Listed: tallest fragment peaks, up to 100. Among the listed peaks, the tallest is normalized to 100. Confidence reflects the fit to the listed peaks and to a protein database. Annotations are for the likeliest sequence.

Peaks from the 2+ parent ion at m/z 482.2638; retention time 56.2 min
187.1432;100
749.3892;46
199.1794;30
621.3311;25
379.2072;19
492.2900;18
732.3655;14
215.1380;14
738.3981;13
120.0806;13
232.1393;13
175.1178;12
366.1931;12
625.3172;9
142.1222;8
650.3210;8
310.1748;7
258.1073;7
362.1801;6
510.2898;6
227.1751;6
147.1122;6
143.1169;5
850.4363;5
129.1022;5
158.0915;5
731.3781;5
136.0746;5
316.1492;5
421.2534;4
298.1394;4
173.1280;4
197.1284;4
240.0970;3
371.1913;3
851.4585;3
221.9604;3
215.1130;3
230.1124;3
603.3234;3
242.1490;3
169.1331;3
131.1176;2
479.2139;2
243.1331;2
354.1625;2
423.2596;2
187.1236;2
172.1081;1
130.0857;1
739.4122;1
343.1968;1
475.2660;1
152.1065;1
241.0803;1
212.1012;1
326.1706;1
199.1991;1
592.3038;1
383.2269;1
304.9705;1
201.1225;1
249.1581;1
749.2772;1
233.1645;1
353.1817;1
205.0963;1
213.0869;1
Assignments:
120.08  immonium F
158.09  y1-NH3
175.12  y1
187.14  a2
197.13  b2-H2O
205.10  internal FG
215.11  y2-NH3
215.14  b2
230.11  internal QE-CO
232.14  y2
240.10  internal QE-H2O
242.15  internal LQ
243.13  internal EI
258.11  internal QE
326.17  b3-NH3
343.20  b3
353.18  internal LQE-H2O
362.18  y3-NH3
366.19  y6-H2O^2+
371.19  internal LQE
379.21  y3
475.27  y4-NH3
492.29  y4
603.32  y5-H2O
621.33  y5
731.38  y6-H2O
732.37  y6-NH3
749.39  y6
Possible identities:
#1 TLQEIFGR, 0.99
PTMs: none | Formula: C43H70N12O13 | Calculated monoisotopic mass: 962.5185 Da | Precursor error: -5.7 ppm | Intensity explained: 67% | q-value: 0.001 | Measured neutral mass: 962.513 Da | Residues whose order the peaks leave open: T1-L2
Probable co-eluting peptide: ILIDSIYK (2+), giving y1 147.11, b2 227.18, y2 310.17, y3 423.26, y4 510.29, y5 625.32, y6 738.40

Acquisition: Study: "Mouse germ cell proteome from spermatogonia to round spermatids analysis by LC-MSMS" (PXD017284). The sample material stems from Mus musculus. Recorded for this sample: material: male germ cells; fraction: fraction 3. Protease used: trypsin. The fragmentation method was HCD, and the measurements were made on Q Exactive HF.